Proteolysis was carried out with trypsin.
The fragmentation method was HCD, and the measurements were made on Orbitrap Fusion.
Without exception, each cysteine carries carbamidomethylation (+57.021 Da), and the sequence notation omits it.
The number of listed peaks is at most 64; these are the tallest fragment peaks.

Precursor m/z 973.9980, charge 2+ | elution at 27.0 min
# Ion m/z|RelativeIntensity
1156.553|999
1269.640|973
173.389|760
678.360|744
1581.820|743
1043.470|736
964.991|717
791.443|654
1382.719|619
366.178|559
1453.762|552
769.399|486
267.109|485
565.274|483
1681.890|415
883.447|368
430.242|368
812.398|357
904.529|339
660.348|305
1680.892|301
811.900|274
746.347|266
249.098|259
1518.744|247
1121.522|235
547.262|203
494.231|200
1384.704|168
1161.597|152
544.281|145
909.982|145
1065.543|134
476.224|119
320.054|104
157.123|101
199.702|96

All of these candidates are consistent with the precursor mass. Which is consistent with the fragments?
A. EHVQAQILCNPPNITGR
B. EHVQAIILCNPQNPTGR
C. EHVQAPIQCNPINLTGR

(B)

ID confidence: almost certain
Peak assignments: 1156.553 y10; 1269.640 y11; 678.360 b6; 1581.820 y14; 1043.470 y9; 964.991 p-H2O 2+; 791.443 b7; 1382.719 y12; 366.178 b3; 1453.762 y13; 769.399 y7; 267.109 b2; 565.274 b5; 1681.890 y15 iso1; 883.447 y8; 430.242 y4; 904.529 b8; 660.348 b6-H2O; 1680.892 y15; 249.098 b2-H2O; 547.262 b5-H2O; 544.281 y5; 476.224 b4-H2O